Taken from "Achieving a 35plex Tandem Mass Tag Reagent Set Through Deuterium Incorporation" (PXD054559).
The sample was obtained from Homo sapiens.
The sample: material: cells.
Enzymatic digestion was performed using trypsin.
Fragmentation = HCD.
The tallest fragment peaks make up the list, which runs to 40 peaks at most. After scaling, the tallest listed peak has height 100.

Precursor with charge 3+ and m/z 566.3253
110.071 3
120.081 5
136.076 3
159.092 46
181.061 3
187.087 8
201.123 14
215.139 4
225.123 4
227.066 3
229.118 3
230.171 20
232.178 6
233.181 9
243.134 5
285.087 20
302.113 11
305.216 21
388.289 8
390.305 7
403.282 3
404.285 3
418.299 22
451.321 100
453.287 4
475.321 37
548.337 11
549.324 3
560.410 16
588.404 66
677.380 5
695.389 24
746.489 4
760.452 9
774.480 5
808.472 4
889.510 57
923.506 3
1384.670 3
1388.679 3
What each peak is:
  451.321 y1
  695.389 y3
  808.472 y4
  923.506 y5
  418.299 b1
  475.321 b2
  588.404 b3
  774.480 b4
  889.510 b5
  548.337 y2-H2O
  549.324 y2-NH3
  677.380 y3-H2O
  390.305 a1
  560.410 a3
  746.489 a4
  201.123 int(DL-CO)
  215.139 int(LE-CO)
  225.123 int(LE-H2O)
  229.118 int(DL)
  243.134 int(LE)
  302.113 int(WD)
  159.092 imm W
  305.216 intact tag
Best match: (tmtpro)-IGLWDLEDK(tmtpro)
Confidence: good, 90%
Lower-ranked matches: -
Mods: a TMTpro tag on the N-terminus and a TMTpro tag on K9
Theoretical neutral mass: 1695.9693 Da
Bonds covered: 7 of 8
Protein match: WD repeat-containing protein 36 (WDR36, Q8NI36)
Location: 258-266
Species: Homo sapiens
Cleavage: one end was not made by the enzyme